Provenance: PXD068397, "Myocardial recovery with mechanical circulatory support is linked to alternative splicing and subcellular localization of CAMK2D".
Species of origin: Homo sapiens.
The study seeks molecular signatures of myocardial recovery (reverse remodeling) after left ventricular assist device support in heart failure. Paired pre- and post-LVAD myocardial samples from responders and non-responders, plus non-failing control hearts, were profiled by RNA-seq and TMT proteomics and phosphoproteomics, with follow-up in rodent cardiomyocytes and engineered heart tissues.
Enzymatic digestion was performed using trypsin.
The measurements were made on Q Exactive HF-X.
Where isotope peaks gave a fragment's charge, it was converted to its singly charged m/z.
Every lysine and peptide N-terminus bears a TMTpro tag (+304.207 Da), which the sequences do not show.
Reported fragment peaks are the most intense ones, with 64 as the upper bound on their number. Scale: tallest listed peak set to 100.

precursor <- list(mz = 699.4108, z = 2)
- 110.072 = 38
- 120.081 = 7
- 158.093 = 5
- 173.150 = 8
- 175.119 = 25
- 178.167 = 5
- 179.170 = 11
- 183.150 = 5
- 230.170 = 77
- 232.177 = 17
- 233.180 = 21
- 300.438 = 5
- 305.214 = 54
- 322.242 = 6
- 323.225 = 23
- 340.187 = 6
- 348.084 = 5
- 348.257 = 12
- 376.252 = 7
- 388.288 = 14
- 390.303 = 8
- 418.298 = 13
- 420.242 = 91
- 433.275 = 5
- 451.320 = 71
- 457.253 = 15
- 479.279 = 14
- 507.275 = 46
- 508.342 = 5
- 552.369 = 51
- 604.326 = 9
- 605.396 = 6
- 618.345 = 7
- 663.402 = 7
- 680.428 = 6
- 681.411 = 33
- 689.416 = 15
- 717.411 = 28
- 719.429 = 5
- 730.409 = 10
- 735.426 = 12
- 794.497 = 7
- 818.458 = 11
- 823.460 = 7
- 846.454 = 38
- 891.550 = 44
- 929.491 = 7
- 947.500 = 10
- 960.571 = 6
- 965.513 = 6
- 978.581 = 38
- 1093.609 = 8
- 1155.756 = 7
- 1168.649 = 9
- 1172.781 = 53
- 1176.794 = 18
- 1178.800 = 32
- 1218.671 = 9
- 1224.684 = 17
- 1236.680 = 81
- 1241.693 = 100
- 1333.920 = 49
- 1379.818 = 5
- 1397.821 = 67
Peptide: DSPLETK
Reliability: 0.99
Chemical formula: C49[13C]14H106N10[15N]4O20
Calculated mass: 1396.8059 Da
Intensity explained: 45%
Cleavages seen: 6 of 6
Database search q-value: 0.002
Fragment ions: [(305.214, "whole tag"), (340.187, "int PLE"), (420.242, "b1"), (451.320, "y1"), (479.279, "a2"), (507.275, "b2"), (552.369, "y2"), (604.326, "b3"), (663.402, "y3-18"), (681.411, "y3"), (689.416, "a4"), (717.411, "b4"), (794.497, "y4"), (818.458, "a5"), (846.454, "b5"), (891.550, "y5"), (929.491, "b6-18"), (947.500, "b6"), (960.571, "y6-18"), (978.581, "y6"), (1397.821, "precursor")]